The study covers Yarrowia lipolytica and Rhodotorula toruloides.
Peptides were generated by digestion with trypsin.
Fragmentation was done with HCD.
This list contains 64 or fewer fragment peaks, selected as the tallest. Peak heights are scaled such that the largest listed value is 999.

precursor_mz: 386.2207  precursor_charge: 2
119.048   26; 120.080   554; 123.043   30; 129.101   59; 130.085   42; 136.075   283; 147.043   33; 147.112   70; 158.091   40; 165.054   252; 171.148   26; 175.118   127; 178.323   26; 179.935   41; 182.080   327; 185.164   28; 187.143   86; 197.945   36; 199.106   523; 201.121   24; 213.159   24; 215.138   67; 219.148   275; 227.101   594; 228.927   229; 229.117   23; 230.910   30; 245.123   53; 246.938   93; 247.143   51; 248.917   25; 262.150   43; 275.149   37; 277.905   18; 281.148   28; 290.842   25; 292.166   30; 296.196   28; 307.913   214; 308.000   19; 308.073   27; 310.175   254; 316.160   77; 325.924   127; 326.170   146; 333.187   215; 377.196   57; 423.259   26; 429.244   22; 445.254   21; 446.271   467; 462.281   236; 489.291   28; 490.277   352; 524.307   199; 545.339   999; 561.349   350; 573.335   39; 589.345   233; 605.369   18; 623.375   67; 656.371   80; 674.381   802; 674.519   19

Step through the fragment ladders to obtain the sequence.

With m/z 386.2207 and charge 2+, the precursor has a neutral mass of 770.427 Da.

y series, read from the C-terminus, beginning at water plus a proton (19.018):
y1 175.118: +156.100 = R
y2 262.150: +87.032 = S
y3 333.187: +71.037 = A
y4 446.271: +113.084 = L/I
y5 545.339: +99.068 = V
y6 674.381: +129.042 = E
Spacing between the final y ion and MH+: 97.05 = P

b series (read from the N-terminus; start 1.007, a proton):
b2 227.101: +226.094 = tentatively E + P, order unknown
b3 326.170: +99.069 = V

The peptide in the match is PEVIASR, at 770.429 Da by calculation. Telling L from I takes more than these masses.

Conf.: firm
Matched peaks: 158.091 = y1-17 | 175.118 = y1 | 185.164 = internal VI-28 | 199.106 = a2 | 201.121 = internal EV-28 | 213.159 = internal VI | 227.101 = b2 | 229.117 = internal EV | 245.123 = y2-17 | 262.150 = y2 | 316.160 = y3-17 | 326.170 = b3 | 333.187 = y3 | 429.244 = y4-17 | 446.271 = y4 | 545.339 = y5 | 656.371 = y6-18 | 674.381 = y6